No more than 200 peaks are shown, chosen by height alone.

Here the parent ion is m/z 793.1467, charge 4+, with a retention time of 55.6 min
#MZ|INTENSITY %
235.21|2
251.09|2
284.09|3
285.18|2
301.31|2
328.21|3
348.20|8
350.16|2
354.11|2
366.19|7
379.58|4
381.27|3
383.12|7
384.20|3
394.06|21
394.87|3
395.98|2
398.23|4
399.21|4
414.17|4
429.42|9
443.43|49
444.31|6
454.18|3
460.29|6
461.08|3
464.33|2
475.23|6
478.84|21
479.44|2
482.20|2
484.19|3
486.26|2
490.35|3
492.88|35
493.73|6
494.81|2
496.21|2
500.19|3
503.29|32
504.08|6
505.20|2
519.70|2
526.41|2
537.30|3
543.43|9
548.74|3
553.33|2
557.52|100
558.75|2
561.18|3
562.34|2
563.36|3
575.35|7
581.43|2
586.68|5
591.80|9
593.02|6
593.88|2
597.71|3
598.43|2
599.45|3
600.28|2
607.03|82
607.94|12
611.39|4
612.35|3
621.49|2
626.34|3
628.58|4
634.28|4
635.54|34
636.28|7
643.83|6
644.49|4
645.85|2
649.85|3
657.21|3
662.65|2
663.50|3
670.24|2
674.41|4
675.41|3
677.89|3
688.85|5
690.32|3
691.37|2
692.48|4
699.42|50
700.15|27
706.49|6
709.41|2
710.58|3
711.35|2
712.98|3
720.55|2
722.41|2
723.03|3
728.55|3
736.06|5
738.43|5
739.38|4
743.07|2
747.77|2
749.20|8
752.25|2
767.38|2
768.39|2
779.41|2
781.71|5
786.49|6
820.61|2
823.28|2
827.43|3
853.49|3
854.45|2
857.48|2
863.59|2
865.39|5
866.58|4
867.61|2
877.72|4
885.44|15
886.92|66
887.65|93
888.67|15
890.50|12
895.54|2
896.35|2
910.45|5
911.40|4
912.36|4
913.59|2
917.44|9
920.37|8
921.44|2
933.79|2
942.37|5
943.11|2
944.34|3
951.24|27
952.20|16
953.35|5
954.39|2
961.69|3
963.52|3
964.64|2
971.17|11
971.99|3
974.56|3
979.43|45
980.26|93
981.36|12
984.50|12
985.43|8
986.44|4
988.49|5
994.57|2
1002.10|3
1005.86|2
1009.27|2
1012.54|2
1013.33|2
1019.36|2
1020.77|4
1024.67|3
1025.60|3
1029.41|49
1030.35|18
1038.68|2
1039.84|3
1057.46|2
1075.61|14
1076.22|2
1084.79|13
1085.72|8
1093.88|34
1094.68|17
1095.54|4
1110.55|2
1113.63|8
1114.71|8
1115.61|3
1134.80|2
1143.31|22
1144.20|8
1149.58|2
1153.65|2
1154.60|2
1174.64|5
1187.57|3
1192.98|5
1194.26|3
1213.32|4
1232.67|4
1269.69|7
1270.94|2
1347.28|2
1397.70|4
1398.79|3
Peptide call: HIDHPGEVVEVGQPVTVEVLDVDMDRER
ID confidence: very strong
Elemental formula: C135H217N39O47S
Share of listed intensity explained: 47%
Bonds covered: 13 of 27
Precursor neutral mass: 3168.558 Da
Ions assigned:
251.09 b2
348.20 b3-H2O
366.19 b3
394.06 b7^2+
443.43 b8^2+
460.29 y3
492.88 b9^2+
503.29 b4
557.52 b10^2+
575.35 y4
591.80 y15^3+
607.03 b11^2+
635.54 b12^2+
699.42 b13^2+
786.49 b7
885.44 b8
886.92 y15^2+
920.37 y7
921.44 y7 13C
951.24 y16^2+
979.43 y17^2+
984.50 b9
985.43 b9 13C
1029.41 y18^2+
1084.79 y19-H2O^2+
1093.88 y19^2+
1113.63 b10
1143.31 y20^2+
1269.69 b12
1397.70 b13
1398.79 b13 13C

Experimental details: The sample was taken from Cutibacterium granulosum DSM 20700. Proteins were digested with trypsin. Mass spectrometer Orbitrap Fusion Lumos, fragmentation CID. Low-resolution MS/MS; allow 0.5 m/z on fragment masses.